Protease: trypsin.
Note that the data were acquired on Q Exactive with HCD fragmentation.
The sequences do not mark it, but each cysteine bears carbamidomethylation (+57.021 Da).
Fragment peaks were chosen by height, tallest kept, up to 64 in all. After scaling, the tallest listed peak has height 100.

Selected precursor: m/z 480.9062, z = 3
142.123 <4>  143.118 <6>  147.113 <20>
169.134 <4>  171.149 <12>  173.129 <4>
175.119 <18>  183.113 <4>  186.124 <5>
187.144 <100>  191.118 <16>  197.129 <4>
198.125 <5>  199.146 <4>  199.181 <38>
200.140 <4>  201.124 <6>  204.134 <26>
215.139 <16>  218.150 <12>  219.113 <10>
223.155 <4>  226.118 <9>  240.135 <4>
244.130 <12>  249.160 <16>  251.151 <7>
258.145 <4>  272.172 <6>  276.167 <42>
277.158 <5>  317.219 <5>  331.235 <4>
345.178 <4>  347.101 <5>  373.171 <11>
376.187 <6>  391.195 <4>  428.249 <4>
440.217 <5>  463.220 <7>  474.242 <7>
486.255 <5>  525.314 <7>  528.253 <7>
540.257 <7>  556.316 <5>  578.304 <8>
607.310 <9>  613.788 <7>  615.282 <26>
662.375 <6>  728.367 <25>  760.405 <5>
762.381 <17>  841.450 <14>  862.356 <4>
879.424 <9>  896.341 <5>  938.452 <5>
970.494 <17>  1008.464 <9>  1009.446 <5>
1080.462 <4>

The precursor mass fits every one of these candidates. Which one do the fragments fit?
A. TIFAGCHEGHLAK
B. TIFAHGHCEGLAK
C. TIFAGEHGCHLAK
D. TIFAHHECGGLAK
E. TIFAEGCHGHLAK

Select E (TIFAEGCHGHLAK). Matched b and y ions: 8 for A, 7 for B, 7 for C, 7 for D and 11 for E.

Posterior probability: 0.99
Marked peaks: y1 147.11, y2 218.15, y3 331.24, y5 525.31, y6 662.38, y8 879.42, y8²⁺ 440.22, y9 1008.46, y10²⁺ 540.26, y11²⁺ 613.79, b2 215.14, y2-H2O 200.14, y2-NH3 201.12, b2-H2O 197.13, a2 187.14, internal-EGC 347.10